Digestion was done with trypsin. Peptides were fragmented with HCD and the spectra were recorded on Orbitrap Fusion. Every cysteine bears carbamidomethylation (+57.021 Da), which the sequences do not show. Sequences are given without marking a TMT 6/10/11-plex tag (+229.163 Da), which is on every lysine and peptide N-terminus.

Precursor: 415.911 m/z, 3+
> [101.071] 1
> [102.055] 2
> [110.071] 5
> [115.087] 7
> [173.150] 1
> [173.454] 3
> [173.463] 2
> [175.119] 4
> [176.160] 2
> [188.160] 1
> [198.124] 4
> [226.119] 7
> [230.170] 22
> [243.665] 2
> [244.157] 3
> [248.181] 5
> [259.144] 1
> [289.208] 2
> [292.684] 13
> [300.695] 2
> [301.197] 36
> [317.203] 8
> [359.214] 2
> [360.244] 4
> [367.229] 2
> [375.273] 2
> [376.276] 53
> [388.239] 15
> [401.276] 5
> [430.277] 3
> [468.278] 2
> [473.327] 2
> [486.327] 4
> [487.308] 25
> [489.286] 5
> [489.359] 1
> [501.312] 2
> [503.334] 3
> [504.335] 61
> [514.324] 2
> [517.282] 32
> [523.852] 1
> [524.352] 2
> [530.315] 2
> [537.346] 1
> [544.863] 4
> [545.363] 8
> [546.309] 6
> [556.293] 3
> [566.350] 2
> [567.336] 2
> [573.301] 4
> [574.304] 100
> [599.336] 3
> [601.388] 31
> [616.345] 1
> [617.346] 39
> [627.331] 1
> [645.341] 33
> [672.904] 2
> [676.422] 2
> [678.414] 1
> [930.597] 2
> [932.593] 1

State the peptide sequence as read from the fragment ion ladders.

Neutral precursor mass: 1244.711 Da, from m/z 415.911 at charge 3+.

The y-ion series, read from the C-terminus, with a start of 19.018 (water plus a proton):
y1 376.276: +357.258 = K(+229.16)
y2 504.335: +128.059 = Q
y3 601.388: +97.053 = P
Spacing between the final y ion and MH+: 644.33 = an open gap

The b series is read from the N-terminus and starts from a proton (1.007):
b1 317.203: +316.196 = S with the terminal +229.16
b2 388.239: +71.036 = A
b3 517.282: +129.043 = E
b4 574.304: +57.022 = G
b5 645.341: +71.037 = A
From the final b ion to the whole peptide (MH+ minus water): 582.37 = an open gap

The spectrum is assigned to SAEGAPQK, calculated mass 1244.713 Da.

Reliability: 0.99
Peak labels:
ion	m/z
b4	574.304
y2	504.335
y1	376.276
a5	617.346
y3(2+)	301.197
b5	645.341
b3	517.282
y3	601.388
y2-NH3	487.308
whole tag	230.170
b2	388.239
y3-NH3(2+)	292.684
b1	317.203
int(PQ)	226.119
a4	546.309
a3	489.286
a2	360.244
y2-H2O	486.327
int(PQ-CO)	198.124
y2-NH3(2+)	244.157
b4-H2O	556.293
immonium E	102.055
a1	289.208
b5-H2O	627.331
immonium Q	101.071